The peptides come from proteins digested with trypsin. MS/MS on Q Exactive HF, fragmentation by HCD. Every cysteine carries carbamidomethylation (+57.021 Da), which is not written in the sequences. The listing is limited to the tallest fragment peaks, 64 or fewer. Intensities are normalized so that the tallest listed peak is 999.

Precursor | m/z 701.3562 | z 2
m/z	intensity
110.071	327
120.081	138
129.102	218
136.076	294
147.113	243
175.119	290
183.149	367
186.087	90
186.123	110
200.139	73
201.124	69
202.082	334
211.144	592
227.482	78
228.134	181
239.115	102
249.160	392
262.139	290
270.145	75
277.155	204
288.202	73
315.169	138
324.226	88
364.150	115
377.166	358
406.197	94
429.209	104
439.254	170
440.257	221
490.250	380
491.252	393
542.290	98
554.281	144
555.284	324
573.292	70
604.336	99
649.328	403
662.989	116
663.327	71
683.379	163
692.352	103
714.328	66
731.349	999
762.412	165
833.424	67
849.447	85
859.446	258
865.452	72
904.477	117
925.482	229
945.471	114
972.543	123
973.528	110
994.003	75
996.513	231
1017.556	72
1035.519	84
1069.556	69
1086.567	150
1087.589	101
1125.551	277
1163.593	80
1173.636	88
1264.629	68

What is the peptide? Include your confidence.
LYEAYLPETFR
Confidence: 99%
Close rivals: none

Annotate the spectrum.
175.119 → y1
649.328 → y5
762.412 → y6
925.482 → y7
996.513 → y8
1125.551 → y9
277.155 → b2
406.197 → b3
490.250 → y8-NH3++
554.281 → y9-H2O++
249.160 → a2
692.352 → parent-H2O++
364.150 → int. YEA
120.081 → imm(F)
136.076 → imm(Y)

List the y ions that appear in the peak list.
y1, y5, y6, y7, y8 and y9.

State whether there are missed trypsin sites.
No site was missed.